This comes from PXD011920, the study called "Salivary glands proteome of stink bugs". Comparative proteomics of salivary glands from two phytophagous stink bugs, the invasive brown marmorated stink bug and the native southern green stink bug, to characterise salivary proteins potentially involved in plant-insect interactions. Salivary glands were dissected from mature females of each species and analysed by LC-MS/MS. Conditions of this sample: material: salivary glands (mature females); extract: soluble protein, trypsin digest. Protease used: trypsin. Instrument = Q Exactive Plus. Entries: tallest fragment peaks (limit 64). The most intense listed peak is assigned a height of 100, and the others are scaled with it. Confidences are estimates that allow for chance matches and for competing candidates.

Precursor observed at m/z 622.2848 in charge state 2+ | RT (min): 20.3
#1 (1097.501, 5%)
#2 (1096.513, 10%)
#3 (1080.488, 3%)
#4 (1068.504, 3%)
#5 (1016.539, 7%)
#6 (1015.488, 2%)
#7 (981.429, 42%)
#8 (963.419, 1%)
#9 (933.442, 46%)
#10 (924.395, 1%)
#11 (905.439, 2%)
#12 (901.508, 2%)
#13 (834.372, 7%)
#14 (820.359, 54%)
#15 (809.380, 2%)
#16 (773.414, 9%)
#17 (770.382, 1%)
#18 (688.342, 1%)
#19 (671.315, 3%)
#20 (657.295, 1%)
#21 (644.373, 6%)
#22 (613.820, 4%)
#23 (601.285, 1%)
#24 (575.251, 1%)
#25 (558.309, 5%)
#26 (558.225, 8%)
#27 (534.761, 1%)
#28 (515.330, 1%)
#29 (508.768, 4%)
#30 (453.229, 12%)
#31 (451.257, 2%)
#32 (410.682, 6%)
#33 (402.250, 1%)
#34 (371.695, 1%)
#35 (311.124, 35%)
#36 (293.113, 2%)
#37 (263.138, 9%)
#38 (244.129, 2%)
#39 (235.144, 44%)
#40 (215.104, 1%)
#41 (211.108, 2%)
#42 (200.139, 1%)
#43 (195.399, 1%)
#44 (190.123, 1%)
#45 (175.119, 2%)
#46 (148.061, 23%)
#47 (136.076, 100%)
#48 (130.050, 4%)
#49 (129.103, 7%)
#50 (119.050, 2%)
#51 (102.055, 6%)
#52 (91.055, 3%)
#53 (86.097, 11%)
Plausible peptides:
1. YVGDRNDIYE | confident, 99%
Calculated monoisotopic mass: 1242.5517 Da | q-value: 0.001 | Precursor neutral mass: 1242.555 Da | Order not shown by the fragments: G3-D4, R5-D7
Fragment ions: 86.097 (Imm-L/I) | 102.055 (Imm-E) | 130.050 (y1-H2O) | 136.076 (Imm-Y) | 148.061 (y1) | 235.144 (a2) | 263.138 (b2) | 293.113 (y2-H2O) | 311.124 (y2) | 410.682 (b7^2) | 809.380 (y6) | 820.359 (b7) | 933.442 (b8) | 963.419 (y8-H2O) | 981.429 (y8) | 1068.504 (a9) | 1080.488 (y9) | 1096.513 (b9)